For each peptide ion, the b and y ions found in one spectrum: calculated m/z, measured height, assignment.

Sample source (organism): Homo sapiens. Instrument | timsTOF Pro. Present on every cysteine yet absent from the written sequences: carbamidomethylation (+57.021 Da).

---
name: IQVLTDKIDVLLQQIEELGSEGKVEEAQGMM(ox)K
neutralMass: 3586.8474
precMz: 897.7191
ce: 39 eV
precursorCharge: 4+
productMz: [1232.109,1175.567,1125.651,1119.025,1054.996,990.966,804.472,798.472,748.840,681.306,619.871,563.329,513.795,454.302,341.218]
height: [0.381,0.386,0.327,0.292,0.495,0.173,0.594,0.495,0.391,0.213,1.000,0.287,0.525,0.218,0.465]
ann: ["y22(2+)","y21(2+)","b10","y20(2+)","y19(2+)","y18(2+)","b14(2+)","b7","y14(2+)","y6","b11(2+)","b10(2+)","b9(2+)","b4","b3"]

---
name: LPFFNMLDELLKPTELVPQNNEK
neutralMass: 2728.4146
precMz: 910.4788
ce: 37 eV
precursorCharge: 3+
productMz: [1268.648,1186.612,1171.595,1001.042,830.444,828.421,811.959,750.364,729.353,698.875,634.828,619.324]
height: [0.542,0.646,0.312,1.000,0.635,0.917,0.729,0.604,0.479,0.844,0.969,0.677]
ann: ["y11","y20(2+)","y10","b17(2+)","b14(2+)","y7","y14(2+)","b6","y6","y12(2+)","y11(2+)","b5"]

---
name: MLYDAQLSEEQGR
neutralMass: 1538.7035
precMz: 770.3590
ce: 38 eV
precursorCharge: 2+
productMz: [1295.586,1132.523,1017.496,946.459,835.402,818.400,722.318,705.316,618.284,594.259,523.222,489.242,360.199,245.132,232.140]
height: [0.059,0.702,0.207,0.245,0.612,1.000,0.569,0.776,0.314,0.447,0.452,0.410,0.303,0.394,0.250]
ann: ["y11","y10","y9","y8","b7","y7","b6","y6","y5","b5","b4","y4","y3","b2","y2"]

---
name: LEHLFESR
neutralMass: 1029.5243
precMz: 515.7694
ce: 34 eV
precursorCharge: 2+
productMz: [917.448,788.405,651.346,538.262,380.193,262.151]
height: [0.159,0.349,0.960,0.500,0.714,1.000]
ann: ["y7","y6","y5","y4","b3","y2"]